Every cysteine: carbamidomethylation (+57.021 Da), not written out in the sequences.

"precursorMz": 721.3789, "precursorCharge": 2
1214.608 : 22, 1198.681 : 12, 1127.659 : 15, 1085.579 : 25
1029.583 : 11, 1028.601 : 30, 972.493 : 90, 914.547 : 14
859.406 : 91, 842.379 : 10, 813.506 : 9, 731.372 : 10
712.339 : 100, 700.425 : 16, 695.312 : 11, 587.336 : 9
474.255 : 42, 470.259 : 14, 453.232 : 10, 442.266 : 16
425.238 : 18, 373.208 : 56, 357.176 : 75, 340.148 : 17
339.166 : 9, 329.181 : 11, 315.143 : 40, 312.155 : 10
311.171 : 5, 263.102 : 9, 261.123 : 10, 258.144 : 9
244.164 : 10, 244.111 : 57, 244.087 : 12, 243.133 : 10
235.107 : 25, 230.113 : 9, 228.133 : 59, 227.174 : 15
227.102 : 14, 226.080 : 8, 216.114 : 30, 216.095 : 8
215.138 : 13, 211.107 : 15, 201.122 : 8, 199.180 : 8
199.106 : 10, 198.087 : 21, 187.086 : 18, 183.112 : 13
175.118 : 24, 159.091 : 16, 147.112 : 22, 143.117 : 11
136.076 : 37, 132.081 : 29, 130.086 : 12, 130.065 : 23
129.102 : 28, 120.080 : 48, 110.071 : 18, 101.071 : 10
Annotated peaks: 175.118 y1 +R, 712.339 y5, 859.406 y6 +F, 972.493 y7 +L, 1085.579 y8 +I, 1214.608 y9 +E, 228.133 b2 +LN, 357.176 b3 +E, 470.259 b4 +I, 695.312 y5-NH3, 842.379 y6-NH3, 211.107 b2-NH3, 339.166 b3-H2O, 340.148 b3-NH3, 453.232 b4-NH3, 329.181 a3, 442.266 a4, 199.180 internal-IL-CO, 215.138 internal-EI-CO, 227.174 internal-IL, 243.133 internal-EI, 261.123 internal-PY, 120.080 imm. F, 136.076 imm. Y
Assignment: LNEILFPYYNR [99%]
Chemical formula: C69H100N16O18
Theoretical neutral mass: 1440.7402 Da
Matched intensity: 50%
Bond coverage: 6 of 10
Source protein: Phosphoinositide phospholipase C (MEDL_20668, A0A8S3RDX7)
Precursor neutral mass: 1440.743 Da
Stretches of unproven order: L1-N2, P7-N10

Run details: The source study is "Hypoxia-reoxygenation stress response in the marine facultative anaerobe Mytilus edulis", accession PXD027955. Material from Mytilus edulis was analysed. Experimental condition: material: digestive gland mitochondria; extract: phosphoprotein enrichment; treatment: hypoxia-reoxygenation (10 min anoxia, 15 min reoxygenation). Digestion: trypsin. Run on Q Exactive.